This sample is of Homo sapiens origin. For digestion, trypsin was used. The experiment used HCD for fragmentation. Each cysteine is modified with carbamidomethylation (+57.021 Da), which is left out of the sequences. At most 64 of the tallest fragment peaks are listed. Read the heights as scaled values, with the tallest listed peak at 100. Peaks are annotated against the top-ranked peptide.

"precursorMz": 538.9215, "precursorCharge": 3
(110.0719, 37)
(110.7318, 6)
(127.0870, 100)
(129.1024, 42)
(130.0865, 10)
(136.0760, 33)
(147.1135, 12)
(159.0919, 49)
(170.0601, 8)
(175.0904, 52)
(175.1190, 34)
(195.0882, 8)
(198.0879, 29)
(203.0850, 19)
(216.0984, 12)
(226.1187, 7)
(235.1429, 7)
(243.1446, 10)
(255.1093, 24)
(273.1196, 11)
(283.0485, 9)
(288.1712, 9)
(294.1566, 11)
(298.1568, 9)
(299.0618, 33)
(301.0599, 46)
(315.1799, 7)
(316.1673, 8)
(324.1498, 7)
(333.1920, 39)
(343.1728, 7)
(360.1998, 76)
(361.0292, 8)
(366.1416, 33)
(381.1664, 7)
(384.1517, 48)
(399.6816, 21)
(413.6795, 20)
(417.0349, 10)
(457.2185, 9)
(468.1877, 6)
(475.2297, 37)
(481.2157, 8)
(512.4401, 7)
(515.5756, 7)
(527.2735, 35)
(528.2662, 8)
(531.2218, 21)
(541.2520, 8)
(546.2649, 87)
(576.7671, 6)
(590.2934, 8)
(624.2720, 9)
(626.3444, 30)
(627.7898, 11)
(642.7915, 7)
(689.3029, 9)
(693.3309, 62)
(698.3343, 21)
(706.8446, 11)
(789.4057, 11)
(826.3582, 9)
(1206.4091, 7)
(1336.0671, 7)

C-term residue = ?
It is lysine (K).

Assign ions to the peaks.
{"y1 +K": 147.1135, "y2 +W": 333.1920, "y4 +GH": 527.2735, "y5 +V": 626.3444, "y6 +Y": 789.4057, "y11^2+": 706.8446, "b2 +AM": 203.0850, "b6": 689.3029, "b7 +H": 826.3582, "b7^2+": 413.6795, "y1-18": 129.1024, "y1-17": 130.0865, "y2-18": 315.1799, "y2-17": 316.1673, "y9-18^2+": 576.7671, "y11-17^2+": 698.3343, "a2": 175.0904, "internal VGH": 294.1566, "internal GHW": 381.1664, "internal HYVG": 457.2185, "imm. H": 110.0719, "imm. Y": 136.0760, "imm. W": 159.0919}

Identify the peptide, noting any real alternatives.
AMNKEDHYVGHWK, secure, 99%

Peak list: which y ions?
y1, y2, y4, y5, y6 and y11.

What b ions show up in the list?
b2, b6 and b7.

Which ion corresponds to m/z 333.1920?
Peak m/z 333.1920 -> y2: the last 2 residues (WK), charge 1+.